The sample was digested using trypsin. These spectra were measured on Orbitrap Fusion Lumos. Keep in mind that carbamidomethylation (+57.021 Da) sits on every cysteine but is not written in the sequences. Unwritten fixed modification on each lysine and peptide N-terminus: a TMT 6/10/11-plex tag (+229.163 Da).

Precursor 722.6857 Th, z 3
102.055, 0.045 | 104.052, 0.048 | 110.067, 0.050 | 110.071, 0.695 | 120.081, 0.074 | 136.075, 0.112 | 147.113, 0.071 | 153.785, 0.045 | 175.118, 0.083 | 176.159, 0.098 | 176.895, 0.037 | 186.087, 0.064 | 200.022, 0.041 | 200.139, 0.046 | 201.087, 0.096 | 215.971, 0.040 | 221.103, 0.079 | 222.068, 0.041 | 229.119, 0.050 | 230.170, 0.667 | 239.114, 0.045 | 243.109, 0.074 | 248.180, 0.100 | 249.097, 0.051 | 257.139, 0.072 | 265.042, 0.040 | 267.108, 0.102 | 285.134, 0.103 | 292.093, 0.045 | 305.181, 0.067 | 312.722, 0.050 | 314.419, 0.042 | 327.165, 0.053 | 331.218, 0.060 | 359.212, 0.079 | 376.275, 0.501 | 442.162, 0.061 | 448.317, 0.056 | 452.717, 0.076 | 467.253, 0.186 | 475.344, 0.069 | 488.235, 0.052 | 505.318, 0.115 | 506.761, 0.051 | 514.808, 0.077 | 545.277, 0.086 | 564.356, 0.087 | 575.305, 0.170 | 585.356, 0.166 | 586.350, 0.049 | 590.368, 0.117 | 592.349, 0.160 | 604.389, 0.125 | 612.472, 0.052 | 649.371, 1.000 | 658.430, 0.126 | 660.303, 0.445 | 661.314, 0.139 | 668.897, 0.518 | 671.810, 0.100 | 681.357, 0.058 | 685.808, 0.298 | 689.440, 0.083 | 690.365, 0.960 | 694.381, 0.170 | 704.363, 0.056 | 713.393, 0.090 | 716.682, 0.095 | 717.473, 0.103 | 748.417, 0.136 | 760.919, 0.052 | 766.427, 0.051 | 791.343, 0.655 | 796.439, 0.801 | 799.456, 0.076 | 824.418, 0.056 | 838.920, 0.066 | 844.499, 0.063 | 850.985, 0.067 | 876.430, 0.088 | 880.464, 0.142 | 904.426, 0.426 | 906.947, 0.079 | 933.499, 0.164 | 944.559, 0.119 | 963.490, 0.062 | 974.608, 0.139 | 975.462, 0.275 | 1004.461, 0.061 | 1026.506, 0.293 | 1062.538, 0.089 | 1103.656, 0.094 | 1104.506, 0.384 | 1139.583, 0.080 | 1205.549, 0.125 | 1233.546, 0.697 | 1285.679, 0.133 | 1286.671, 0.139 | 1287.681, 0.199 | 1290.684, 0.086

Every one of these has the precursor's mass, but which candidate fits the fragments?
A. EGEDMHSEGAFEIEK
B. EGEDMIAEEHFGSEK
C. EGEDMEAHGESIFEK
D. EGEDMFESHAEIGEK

EGEDMIAEEHFGSEK, candidate B. Ion matches (b and y): 7 for A, 17 for B, 7 for C and 7 for D.

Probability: 0.99
Fragment ions: immonium E 102.055; immonium M 104.052; immonium H 110.071; immonium F 120.081; AE internal 201.087; whole tag 230.170; EH-CO internal 239.114; EH-H2O internal 249.097; HF-CO internal 257.139; EH internal 267.108; HF internal 285.134; a1+ 331.218; b1+ 359.212; y1+ 376.275; y6++ 467.253; y2+ 505.318; b3+ 545.277; y3+ 592.349; y4+ 649.371; b4+ 660.303; b10++ 685.808; prec-H2O+++ 716.682; b5+ 791.343; y5+ 796.439; a6+ 876.430; b6+ 904.426; y6+ 933.499; b7+ 975.462; y7+ 1062.538; b8+ 1104.506; a9+ 1205.549; b9+ 1233.546